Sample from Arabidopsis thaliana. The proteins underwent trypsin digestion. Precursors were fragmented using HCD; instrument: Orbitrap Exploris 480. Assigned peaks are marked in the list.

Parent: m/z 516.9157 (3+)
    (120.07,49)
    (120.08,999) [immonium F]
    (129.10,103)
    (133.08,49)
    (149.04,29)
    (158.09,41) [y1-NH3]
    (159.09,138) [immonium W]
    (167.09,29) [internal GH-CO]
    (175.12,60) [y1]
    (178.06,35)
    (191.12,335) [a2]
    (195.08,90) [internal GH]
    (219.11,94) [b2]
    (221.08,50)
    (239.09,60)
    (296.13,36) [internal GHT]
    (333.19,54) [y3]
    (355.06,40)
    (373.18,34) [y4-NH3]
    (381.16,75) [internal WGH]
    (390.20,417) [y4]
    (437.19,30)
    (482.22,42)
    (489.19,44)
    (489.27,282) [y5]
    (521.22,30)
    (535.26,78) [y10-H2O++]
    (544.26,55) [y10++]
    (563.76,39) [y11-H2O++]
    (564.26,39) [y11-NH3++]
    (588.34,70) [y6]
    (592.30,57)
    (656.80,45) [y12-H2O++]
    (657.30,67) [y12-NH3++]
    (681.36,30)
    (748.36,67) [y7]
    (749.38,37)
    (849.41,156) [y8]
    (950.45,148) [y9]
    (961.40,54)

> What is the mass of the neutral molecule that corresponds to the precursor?
1547.725 Da, where the mass equals 3 times (m/z − 1.00728).

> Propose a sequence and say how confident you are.
FAWGHTTC(cam)VVGGTR (confident, 99%)

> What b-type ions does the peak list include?
b2.

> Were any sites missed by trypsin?
No.

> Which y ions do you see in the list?
y1, y3, y4, y5, y6, y7, y8, y9 and y10.

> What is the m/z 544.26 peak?
What appears at m/z 544.26 is y10++, namely the last 10 residues (HTTCVVGGTR), charge 2+.